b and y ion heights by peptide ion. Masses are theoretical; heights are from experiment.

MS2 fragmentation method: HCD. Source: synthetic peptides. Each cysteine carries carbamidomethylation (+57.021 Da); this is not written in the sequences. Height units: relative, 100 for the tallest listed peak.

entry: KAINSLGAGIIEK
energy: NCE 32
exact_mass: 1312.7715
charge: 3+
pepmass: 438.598
mzs: [147.113, 200.139, 251.665, 276.155, 313.223, 315.695, 389.239, 427.266, 502.324, 514.298, 559.345, 627.382, 630.382, 684.404, 687.404, 800.488, 812.462]
intensities: [17, 3, 1, 25, 10, 2, 40, 8, 7, 82, 43, 4, 13, 11, 100, 2, 3]
assignment: ["y1", "b2", "y4(2+)", "y2", "b3", "y6(2+)", "y3", "b4", "y4", "b5", "y5", "b6", "y6", "b7", "y7", "y8", "b9"]

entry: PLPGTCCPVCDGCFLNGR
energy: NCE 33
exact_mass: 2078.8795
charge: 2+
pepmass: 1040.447
mzs: [175.119, 211.144, 232.140, 346.183, 459.267, 606.336, 823.388, 935.379, 938.415, 991.921, 1098.446, 1197.514, 1294.567, 1454.597]
intensities: [2, 8, 8, 11, 3, 4, 35, 100, 9, 4, 21, 3, 56, 11]
assignment: ["y1", "b2", "y2", "y3", "y4", "y5", "y7", "y16(2+)", "y8", "y17(2+)", "y9", "y10", "y11", "y12"]

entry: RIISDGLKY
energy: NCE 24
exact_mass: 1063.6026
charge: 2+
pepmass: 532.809
mzs: [182.081, 310.176, 383.277, 442.272, 480.282, 585.336, 642.357, 755.441, 883.536]
intensities: [8, 16, 2, 7, 12, 18, 8, 100, 9]
assignment: ["y1", "y2", "b3", "b8(2+)", "y4", "b5", "b6", "b7", "b8"]

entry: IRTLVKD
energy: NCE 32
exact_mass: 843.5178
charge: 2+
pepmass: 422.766
mzs: [134.045, 262.140, 270.192, 361.208, 371.240, 484.324, 583.393, 711.488]
intensities: [6, 24, 5, 2, 9, 50, 100, 4]
assignment: ["y1", "y2", "b2", "y3", "b3", "b4", "b5", "b6"]

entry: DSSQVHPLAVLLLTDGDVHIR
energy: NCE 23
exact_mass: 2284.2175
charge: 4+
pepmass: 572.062
mzs: [175.119, 203.066, 262.669, 288.203, 342.517, 348.693, 380.212, 406.206, 417.907, 418.157, 425.262, 450.930, 456.730, 468.233, 513.272, 517.767, 524.330, 544.654, 569.814, 574.309, 590.340, 623.363, 626.356, 630.851, 654.284, 666.049, 675.891, 687.393, 695.060, 696.379, 711.409, 724.071, 811.406, 816.478, 912.453, 935.458, 1034.526, 1147.611]
intensities: [3, 27, 2, 1, 2, 8, 5, 7, 8, 2, 2, 2, 43, 3, 55, 8, 2, 10, 47, 14, 13, 17, 17, 12, 2, 12, 2, 2, 100, 6, 5, 3, 8, 5, 9, 5, 9, 6]
assignment: ["y1", "b2", "y4(2+)", "y2", "y9(3+)", "y6(2+)", "y10(3+)", "y7(2+)", "y11(3+)", "b4", "y3", "y12(3+)", "y8(2+)", "b9(2+)", "y9(2+)", "b10(2+)", "y4", "y15(3+)", "y10(2+)", "b11(2+)", "y16(3+)", "y17(3+)", "y11(2+)", "b12(2+)", "b6", "y18(3+)", "y12(2+)", "b13(2+)", "y19(3+)", "y6", "y13(2+)", "y20(3+)", "y7", "y15(2+)", "y8", "b9", "b10", "b11"]

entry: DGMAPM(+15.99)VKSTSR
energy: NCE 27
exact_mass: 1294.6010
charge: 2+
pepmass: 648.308
mzs: [175.119, 304.096, 363.199, 375.133, 412.718, 450.231, 461.245, 496.763, 562.284, 578.326, 590.794, 619.221, 677.394, 718.290, 824.429, 921.482, 933.417, 992.519]
intensities: [3, 49, 3, 17, 1, 11, 100, 37, 7, 9, 39, 1, 7, 3, 3, 61, 1, 9]
assignment: ["y1", "b3", "y3", "b4", "y7(2+)", "y4", "y8(2+)", "y9(2+)", "y10(2+)", "y5", "y11(2+)", "b6", "y6", "b7", "y7", "y8", "b9", "y9"]

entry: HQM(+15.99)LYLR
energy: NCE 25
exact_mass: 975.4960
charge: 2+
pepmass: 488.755
mzs: [175.119, 266.125, 288.203, 345.157, 413.160, 420.226, 451.266, 526.244, 564.350, 689.308, 711.386, 802.392, 839.444]
intensities: [24, 66, 9, 1, 3, 22, 13, 5, 21, 9, 72, 14, 100]
assignment: ["y1", "b2", "y2", "b5(2+)", "b3", "y6(2+)", "y3", "b4", "y4", "b5", "y5", "b6", "y6"]

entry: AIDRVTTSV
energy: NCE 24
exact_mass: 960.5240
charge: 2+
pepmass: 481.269
mzs: [118.086, 185.128, 205.118, 300.155, 306.166, 328.690, 379.214, 407.214, 422.730, 456.257, 555.325, 656.373, 662.383, 757.420, 777.410, 844.452, 890.494]
intensities: [43, 21, 90, 2, 18, 3, 3, 5, 8, 5, 19, 47, 4, 100, 80, 88, 3]
assignment: ["y1", "b2", "y2", "b3", "y3", "b6(2+)", "b7(2+)", "y4", "b8(2+)", "b4", "b5", "b6", "y6", "b7", "y7", "b8", "y8"]

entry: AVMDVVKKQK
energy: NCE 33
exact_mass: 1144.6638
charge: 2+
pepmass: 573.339
mzs: [147.113, 171.113, 275.171, 403.266, 417.180, 422.766, 488.286, 516.249, 531.361, 537.821, 630.430, 729.498, 844.525, 975.566]
intensities: [100, 81, 17, 22, 31, 11, 86, 16, 35, 26, 43, 26, 57, 91]
assignment: ["y1", "b2", "y2", "y3", "b4", "y7(2+)", "y8(2+)", "b5", "y4", "y9(2+)", "y5", "y6", "y7", "y8"]

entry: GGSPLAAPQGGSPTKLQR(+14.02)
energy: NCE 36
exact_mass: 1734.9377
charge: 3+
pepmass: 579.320
mzs: [115.050, 189.135, 202.082, 299.135, 317.193, 378.740, 412.219, 430.277, 479.277, 483.256, 543.307, 554.293, 558.372, 591.833, 627.352, 659.420, 662.870, 719.412, 756.473, 767.939, 843.505, 900.526, 957.548, 1085.606, 1182.659]
intensities: [1, 6, 3, 3, 3, 7, 2, 5, 7, 2, 9, 1, 4, 100, 21, 4, 15, 8, 24, 2, 4, 7, 36, 9, 11]
assignment: ["b2", "y1", "b3", "b4", "y2", "y6(2+)", "b5", "y3", "y9(2+)", "b6", "y10(2+)", "b7", "y4", "y11(2+)", "y12(2+)", "y5", "y13(2+)", "y14(2+)", "y6", "y15(2+)", "y7", "y8", "y9", "y10", "y11"]